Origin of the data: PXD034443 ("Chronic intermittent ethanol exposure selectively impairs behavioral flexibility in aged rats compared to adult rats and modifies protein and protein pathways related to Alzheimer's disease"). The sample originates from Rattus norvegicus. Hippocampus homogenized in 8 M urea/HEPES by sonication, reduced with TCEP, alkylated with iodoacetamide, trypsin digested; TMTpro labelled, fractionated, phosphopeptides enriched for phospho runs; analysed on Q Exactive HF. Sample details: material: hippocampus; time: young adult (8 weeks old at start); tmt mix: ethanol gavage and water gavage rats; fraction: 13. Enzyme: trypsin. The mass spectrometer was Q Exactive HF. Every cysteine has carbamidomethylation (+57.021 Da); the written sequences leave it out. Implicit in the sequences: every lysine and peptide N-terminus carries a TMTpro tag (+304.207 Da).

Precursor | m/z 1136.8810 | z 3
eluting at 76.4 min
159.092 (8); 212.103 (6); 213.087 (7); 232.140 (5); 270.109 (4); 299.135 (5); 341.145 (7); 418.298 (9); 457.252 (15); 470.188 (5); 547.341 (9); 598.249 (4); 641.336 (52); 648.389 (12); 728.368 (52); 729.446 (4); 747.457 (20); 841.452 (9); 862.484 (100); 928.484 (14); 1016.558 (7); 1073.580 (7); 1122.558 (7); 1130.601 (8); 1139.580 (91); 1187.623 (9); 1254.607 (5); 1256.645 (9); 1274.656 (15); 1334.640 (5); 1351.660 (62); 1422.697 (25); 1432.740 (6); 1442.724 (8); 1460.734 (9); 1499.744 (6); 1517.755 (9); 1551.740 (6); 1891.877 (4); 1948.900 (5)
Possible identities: {"LETVDPGGGGSWGPDQEAPDPNSLSPSPQGR": "99%"}
Mods: only the fixed ones
Error: +0.6 ppm
Intensity explained: 99%
Source protein: Phosphatidylinositol 4,5-bisphosphate 5-phosphatase A (Inpp5j, Q9JMC1)
Location: 961-991
Protein's organism: Rattus norvegicus
Precursor neutral mass: 3407.621 Da
Order taken from the database: P6-G7, P14-Q16, P21-N22, P26-S27, P28-Q29, G30-R31
Interpreted peaks: 232.14 -> y2, 457.25 -> y4, 641.34 -> y6, 728.37 -> y7, 841.45 -> y8, 928.48 -> y9, 1139.58 -> y11, 1254.61 -> y12, 1351.66 -> y13, 1422.70 -> y14, 1551.74 -> y15, 1891.88 -> y18, 1948.90 -> y19, 418.30 -> b1, 547.34 -> b2, 648.39 -> b3, 747.46 -> b4, 862.48 -> b5, 1016.56 -> b7, 1073.58 -> b8, 1130.60 -> b9, 1187.62 -> b10, 1274.66 -> b11, 1460.73 -> b12, 1517.76 -> b13, 1122.56 -> y11-NH3, 1334.64 -> y13-NH3, 729.45 -> b4-H2O, 1256.65 -> b11-H2O, 1442.72 -> b12-H2O, 1499.74 -> b13-H2O, 1432.74 -> a12, 212.10 -> int PN, 213.09 -> int DP, 270.11 -> int DPG, 299.14 -> int PNS, 341.15 -> int PDQ, 470.19 -> int PDQE, 159.09 -> immonium W